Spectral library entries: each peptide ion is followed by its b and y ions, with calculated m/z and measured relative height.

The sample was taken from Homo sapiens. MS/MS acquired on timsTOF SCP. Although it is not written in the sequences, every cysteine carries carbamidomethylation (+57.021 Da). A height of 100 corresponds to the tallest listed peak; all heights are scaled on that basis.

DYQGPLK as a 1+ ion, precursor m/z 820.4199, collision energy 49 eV
(357.250, 70%) = y3; (414.271, 85%) = y4; (464.178, 98%) = b4; (542.330, 100%) = y5; (561.230, 46%) = b5
(674.314, 80%) = b6; (705.393, 86%) = y6

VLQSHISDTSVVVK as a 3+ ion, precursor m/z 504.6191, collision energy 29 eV
(345.250, 52%) = y3; (444.318, 34%) = y4; (534.770, 79%) = b10^2; (542.803, 73%) = y10^2; (586.320, 69%) = y11^2
(632.398, 44%) = y6; (650.349, 91%) = y12^2; (706.891, 72%) = y13^2; (747.425, 53%) = y7; (834.457, 100%) = y8
(947.541, 47%) = y9; (1068.532, 30%) = b10

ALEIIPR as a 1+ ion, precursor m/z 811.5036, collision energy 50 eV
(272.172, 69%) = y2; (314.171, 78%) = b3; (385.256, 46%) = y3; (427.255, 100%) = b4; (498.340, 58%) = y4
(540.339, 64%) = b5; (627.382, 45%) = y5; (740.466, 61%) = y6

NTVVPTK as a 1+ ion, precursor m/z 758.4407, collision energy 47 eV
(216.098, 35%) = b2; (248.160, 45%) = y2; (315.166, 70%) = b3; (345.213, 100%) = y3; (414.235, 63%) = b4
(444.282, 47%) = y4; (543.350, 41%) = y5